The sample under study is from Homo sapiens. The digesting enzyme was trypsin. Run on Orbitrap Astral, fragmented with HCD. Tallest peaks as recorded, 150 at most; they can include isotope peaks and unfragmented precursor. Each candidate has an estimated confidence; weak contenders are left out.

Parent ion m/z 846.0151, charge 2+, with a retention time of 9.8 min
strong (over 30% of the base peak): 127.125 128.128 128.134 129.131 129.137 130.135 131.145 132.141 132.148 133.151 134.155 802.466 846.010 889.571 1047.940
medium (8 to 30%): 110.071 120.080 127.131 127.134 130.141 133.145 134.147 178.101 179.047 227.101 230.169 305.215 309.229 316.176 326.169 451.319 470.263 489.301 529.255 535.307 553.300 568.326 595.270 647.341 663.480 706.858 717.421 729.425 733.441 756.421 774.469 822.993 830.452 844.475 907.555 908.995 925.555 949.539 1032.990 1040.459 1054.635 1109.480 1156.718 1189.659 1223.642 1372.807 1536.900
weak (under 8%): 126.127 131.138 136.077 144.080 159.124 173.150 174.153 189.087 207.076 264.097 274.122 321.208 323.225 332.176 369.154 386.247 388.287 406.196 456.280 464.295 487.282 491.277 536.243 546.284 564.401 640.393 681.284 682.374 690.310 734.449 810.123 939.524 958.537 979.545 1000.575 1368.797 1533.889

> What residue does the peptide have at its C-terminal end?
Lysine, written K.

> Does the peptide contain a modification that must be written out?
Yes, modified as follows: a TMTpro tag on the N-terminus and a TMTpro tag on K10.

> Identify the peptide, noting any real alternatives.
(+304.21)-TEGPIPEVLK(+304.21)
Confidence in the match: almost certain
Alternatives: nothing close

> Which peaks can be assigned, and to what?
128.134 reporter ion, 132.148 reporter ion, 129.137 reporter ion, 130.135 reporter ion, 129.131 reporter ion, 132.141 reporter ion, 134.155 reporter ion, 128.128 reporter ion, 131.145 reporter ion, 133.151 reporter ion, 889.571 y5, 802.466 b5, 127.125 reporter ion, 130.141 reporter ion, 774.469 a5, 1156.718 y8, 134.147 reporter ion, 451.319 y1, 535.307 b2, 127.131 reporter ion, 305.215 cleaved tag, 663.480 y3, 127.134 reporter ion, 133.145 reporter ion, 126.127 reporter ion, 131.138 reporter ion, 564.401 y2

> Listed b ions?
b2 and b5.

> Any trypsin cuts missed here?
None present.